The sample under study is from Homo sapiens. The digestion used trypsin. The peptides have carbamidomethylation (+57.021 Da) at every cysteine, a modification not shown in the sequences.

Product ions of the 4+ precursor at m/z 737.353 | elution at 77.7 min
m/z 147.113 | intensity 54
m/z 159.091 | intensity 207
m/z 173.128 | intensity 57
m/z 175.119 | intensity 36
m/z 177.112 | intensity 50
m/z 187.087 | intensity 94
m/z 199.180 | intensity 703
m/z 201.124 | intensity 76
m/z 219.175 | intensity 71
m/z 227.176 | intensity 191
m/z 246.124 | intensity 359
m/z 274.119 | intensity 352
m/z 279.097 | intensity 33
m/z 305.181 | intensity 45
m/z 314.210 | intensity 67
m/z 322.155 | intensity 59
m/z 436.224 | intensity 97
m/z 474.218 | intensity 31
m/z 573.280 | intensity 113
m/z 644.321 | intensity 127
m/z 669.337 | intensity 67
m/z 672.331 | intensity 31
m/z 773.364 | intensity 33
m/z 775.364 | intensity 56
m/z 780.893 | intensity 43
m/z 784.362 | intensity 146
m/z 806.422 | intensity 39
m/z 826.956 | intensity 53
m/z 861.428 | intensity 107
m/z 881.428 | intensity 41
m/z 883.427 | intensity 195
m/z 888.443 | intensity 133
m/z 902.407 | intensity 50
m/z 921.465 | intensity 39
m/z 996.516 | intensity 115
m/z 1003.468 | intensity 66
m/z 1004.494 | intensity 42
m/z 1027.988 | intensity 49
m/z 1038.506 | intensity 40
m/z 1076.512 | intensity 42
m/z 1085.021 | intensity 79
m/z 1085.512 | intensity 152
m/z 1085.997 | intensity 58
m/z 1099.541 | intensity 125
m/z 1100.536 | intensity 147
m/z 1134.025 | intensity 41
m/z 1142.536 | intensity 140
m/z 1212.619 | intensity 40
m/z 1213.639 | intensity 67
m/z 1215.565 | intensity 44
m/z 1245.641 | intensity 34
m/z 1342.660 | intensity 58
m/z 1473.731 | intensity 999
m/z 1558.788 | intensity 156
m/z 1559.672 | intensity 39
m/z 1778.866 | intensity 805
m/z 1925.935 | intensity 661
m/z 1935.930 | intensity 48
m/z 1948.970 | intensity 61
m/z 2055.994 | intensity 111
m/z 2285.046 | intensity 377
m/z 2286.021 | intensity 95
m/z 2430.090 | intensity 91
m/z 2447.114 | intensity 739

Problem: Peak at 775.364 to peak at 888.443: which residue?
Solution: The observed gap, 113.079, agrees with the residue mass of leucine or isoleucine (L/I), 113.084.

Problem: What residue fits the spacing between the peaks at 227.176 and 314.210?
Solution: The gap amounts to 87.034; the matching residue is serine (S) at residue mass 87.032.

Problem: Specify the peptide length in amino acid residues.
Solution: Residues: 25.

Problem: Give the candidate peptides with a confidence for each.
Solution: LISWYDNEFGYSNRVVDLMAHMASK (confidence 99%)

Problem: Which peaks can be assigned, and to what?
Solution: 147.113: y1; 305.181: y3; 436.224: y4; 573.280: y5; 644.321: y6; 775.364: y7; 888.443: y8; 1003.468: y9; 1558.788: y14; 861.428: y15++; 1778.866: y16; 1925.935: y17; 1027.988: y18++; 1085.021: y19++; 1142.536: y20++; 2447.114: y21; 227.176: b2; 314.210: b3; 1085.512: y10-NH3; 881.428: y16-NH3++; 1076.512: y19-NH3++; 1134.025: y20-NH3++; 2430.090: y21-NH3; 1215.565: y21-NH3++; 2285.046: b19-H2O; 2286.021: b19-NH3; 199.180: a2; 173.128: int IS-CO; 201.124: int IS; 246.124: int SW-CO; 274.119: int SW; 279.097: int YD; 159.091: imm W

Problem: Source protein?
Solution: Glyceraldehyde-3-phosphate dehydrogenase (GAPDH, P04406), residues 310 to 334.

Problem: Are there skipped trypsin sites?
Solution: 1 missed: after R14.